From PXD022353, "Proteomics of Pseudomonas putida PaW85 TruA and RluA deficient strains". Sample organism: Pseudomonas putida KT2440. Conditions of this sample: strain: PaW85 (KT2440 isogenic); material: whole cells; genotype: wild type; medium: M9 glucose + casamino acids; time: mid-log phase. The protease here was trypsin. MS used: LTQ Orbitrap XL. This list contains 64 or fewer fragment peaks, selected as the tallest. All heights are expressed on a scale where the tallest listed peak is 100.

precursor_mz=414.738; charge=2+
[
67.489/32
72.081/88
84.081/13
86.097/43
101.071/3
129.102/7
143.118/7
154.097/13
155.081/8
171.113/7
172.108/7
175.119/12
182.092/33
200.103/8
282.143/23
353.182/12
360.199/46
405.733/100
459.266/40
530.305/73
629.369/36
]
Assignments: {"72.081": "immonium V", "101.071": "a1", "143.118": "internal AV-CO", "171.113": "internal AV", "172.108": "a2", "175.119": "y1", "182.092": "b2-H2O", "200.103": "b2", "282.143": "b3-NH3", "353.182": "b4-NH3", "360.199": "y3", "405.733": "precursor-H2O^2", "459.266": "y4", "530.305": "y5", "629.369": "y6"}
Best candidate: QAVAVANR
Probability correct: 0.99
PTMs: none | Chemical formula: C34H61N13O11 | Calculated monoisotopic mass: 827.4613 Da | Intensity explained: 81% | Cleavages seen: 5 of 7 | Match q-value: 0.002 | Taxon: Pseudomonas putida | Observed mass: 827.461 Da